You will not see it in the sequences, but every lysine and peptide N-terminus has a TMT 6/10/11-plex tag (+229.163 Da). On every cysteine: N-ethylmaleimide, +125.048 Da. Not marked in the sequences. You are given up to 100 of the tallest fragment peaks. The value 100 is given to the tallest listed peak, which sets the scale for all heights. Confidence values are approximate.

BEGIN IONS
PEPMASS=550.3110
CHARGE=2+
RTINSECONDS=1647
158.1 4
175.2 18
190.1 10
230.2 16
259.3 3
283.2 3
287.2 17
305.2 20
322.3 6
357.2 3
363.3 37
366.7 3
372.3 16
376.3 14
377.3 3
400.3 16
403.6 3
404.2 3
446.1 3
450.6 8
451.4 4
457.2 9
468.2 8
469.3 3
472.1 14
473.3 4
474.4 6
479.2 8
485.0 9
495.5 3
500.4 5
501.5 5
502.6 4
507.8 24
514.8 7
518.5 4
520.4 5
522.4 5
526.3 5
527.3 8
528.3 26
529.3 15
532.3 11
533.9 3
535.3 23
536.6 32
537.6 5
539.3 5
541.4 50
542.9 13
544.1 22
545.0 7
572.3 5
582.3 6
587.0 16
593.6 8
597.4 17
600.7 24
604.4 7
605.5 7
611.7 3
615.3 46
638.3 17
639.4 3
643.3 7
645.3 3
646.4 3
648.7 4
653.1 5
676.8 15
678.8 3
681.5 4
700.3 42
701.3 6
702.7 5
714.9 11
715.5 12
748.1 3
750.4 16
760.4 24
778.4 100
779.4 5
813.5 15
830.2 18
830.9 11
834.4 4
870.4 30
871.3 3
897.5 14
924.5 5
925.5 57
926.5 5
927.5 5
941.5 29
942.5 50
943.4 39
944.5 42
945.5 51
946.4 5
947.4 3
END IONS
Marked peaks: 175.2 (y1 +R) | 572.3 (y4 +SYF) | 643.3 (y5 +A) | 700.3 (y6 +G) | 813.5 (y7 +I) | 287.2 (b1 +G) | 400.3 (b2 +I) | 457.2 (b3 +G) | 528.3 (b4 +A) | 615.3 (b5 +S) | 778.4 (b6 +Y) | 925.5 (b7 +F) | 158.1 (y1-NH3) | 305.2 (y2-NH3) | 468.2 (y3-NH3) | 597.4 (b5-H2O) | 760.4 (b6-H2O) | 259.3 (a1) | 372.3 (a2) | 500.4 (a4) | 750.4 (a6) | 897.5 (a7) | 541.4 (parent-H2O++) | 469.3 (y3-NH3 isotope) | 701.3 (y6 isotope) | 779.4 (b6 isotope) | 926.5 (b7 isotope)
Shortlist:
- GIGASYFR | 0.99
Modifications: only the fixed ones; Theoretical neutral mass: 1098.6025 Da; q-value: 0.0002; Source protein: Solute carrier family 25 member 35 (Slc25a35, Q5SWT3); Residues: 269-276; Organism: Mus musculus; Order not shown by the fragments: none

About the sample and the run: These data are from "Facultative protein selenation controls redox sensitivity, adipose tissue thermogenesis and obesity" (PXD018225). The sample under study is from Mus musculus. The proteins were cleaved with trypsin. The mass spectrometer used was LTQ Orbitrap Velos, with CID as the fragmentation method. The fragment scans are low resolution (about ±0.5 m/z).